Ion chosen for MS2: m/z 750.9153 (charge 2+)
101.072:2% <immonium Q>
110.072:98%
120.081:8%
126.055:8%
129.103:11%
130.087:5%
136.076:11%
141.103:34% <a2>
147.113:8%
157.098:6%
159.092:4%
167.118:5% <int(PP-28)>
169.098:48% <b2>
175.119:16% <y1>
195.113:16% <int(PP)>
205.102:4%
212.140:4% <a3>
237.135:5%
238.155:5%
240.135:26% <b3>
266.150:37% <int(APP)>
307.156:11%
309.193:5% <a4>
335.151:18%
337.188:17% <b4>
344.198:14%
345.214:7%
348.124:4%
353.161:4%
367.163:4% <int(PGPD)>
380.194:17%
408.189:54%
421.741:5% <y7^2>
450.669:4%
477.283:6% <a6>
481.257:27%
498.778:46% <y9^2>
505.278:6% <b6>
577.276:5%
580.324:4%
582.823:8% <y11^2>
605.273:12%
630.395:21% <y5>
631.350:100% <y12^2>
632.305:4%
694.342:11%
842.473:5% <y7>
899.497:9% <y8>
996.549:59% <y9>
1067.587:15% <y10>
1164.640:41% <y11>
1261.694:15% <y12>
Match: PAAPPAPGPDQLTLR
Estimated probability: 99%
Modified residues: none
Calculated monoisotopic mass: 1499.8096 Da
Bond coverage: 9 of 14
Protein: Synaptic vesicle membrane protein VAT-1 homolog (VAT1, F6XC16)
Position in protein: 75-89
Taxon: Equus caballus

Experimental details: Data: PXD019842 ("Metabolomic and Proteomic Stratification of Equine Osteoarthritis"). Sample species: Equus caballus. Synovial fluid from horses with varying osteoarthritis severity was analysed by label-free proteomics, both native and after ProteoMiner depletion. The study aims to find protein markers that stratify osteoarthritis severity. The sample: material: synovial fluid; extract: ProteoMiner depleted. Peptides were generated by digestion with trypsin. Instrument of acquisition: Q Exactive.